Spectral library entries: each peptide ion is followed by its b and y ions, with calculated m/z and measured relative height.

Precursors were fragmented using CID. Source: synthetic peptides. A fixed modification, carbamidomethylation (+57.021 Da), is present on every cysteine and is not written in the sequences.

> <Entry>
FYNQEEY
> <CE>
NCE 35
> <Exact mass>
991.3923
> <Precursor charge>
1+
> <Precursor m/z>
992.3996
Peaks
311.124 [1] "y2+"; 425.182 [3] "b3+"; 440.166 [2] "y3+"; 553.241 [20] "b4+"; 568.225 [6] "y4+"; 682.268 [80] "y5+";
811.326 [100] "b6+"; 845.331 [3] "y6+"

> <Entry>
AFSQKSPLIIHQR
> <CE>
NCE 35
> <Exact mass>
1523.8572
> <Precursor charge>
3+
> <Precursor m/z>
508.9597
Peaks
175.119 [2] "y1+"; 219.113 [9] "b2+"; 220.622 [15] "y3++"; 277.164 [16] "y4++"; 303.178 [16] "y2+"; 306.145 [4] "b3+";
333.706 [11] "y5++"; 373.695 [5] "b7++"; 430.237 [15] "b8++"; 434.203 [8] "b4+"; 438.774 [11] "y7++"; 440.236 [72] "y3+";
482.290 [28] "y8++"; 486.779 [15] "b9++"; 543.321 [3] "b10++"; 546.338 [23] "y9++"; 553.320 [68] "y4+"; 562.298 [3] "b5+";
610.367 [14] "y10++"; 611.851 [12] "b11++"; 649.330 [9] "b6+"; 653.883 [100] "y11++"; 666.405 [27] "y5+"; 675.880 [6] "b12++";
727.417 [5] "y12++"; 746.383 [2] "b7+"; 779.489 [2] "y6+"; 859.467 [32] "b8+"; 876.541 [6] "y7+"; 963.573 [5] "y8+";
972.551 [19] "b9+"; 1085.635 [6] "b10+"

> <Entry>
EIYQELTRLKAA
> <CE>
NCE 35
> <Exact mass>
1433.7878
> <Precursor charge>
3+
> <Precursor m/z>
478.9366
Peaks
161.092 [1] "y2+"; 243.134 [2] "b2+"; 279.690 [6] "y5++"; 289.187 [2] "y3+"; 330.214 [20] "y6++"; 386.756 [28] "y7++";
402.271 [9] "y4+"; 451.277 [100] "y8++"; 515.306 [76] "y9++"; 517.269 [4] "b8++"; 596.838 [31] "y10++"; 776.383 [2] "b6+"

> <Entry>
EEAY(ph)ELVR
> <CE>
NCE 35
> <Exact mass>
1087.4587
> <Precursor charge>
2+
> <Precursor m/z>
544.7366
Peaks
175.119 [18] "y1+"; 259.092 [2] "b2+"; 274.187 [25] "y2+"; 330.130 [2] "b3+"; 380.175 [1] "y5++"; 387.271 [16] "y3+";
415.694 [100] "y6++"; 480.215 [5] "y7++"; 516.314 [30] "y4+"; 573.159 [1] "b4+"; 759.344 [21] "y5+"; 815.286 [2] "b6+";
830.381 [13] "y6+"; 914.354 [2] "b7+"